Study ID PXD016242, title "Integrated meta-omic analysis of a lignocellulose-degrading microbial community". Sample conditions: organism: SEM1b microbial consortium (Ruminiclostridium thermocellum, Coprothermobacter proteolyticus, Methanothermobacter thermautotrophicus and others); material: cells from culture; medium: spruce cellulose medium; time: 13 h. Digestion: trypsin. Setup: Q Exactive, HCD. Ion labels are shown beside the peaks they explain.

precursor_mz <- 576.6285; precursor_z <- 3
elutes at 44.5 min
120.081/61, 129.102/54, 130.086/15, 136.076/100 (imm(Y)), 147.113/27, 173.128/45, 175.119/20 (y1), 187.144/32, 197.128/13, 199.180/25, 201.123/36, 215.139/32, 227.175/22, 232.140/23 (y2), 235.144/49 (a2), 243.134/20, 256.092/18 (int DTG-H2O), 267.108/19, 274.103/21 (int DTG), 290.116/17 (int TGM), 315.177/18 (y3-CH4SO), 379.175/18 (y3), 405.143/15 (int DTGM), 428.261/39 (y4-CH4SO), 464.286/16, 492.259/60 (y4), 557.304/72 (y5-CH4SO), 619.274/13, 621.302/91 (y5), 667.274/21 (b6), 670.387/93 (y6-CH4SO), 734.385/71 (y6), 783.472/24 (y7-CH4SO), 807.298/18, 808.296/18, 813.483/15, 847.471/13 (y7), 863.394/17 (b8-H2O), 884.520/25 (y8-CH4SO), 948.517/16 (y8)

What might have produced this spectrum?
{"VYDTGMITILEIM(ox)GR": "very strong"}

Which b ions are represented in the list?
b6.

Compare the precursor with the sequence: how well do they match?
Calculation gives m/z 576.6284, hence an error of +0.2 ppm.

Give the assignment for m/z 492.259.
The ion y4 gives the peak at m/z 492.259; it corresponds to the last 4 residues (IMGR), charge 1+.

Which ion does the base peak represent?
The ion imm(Y) accounts for m/z 136.076: the immonium ion of tyrosine.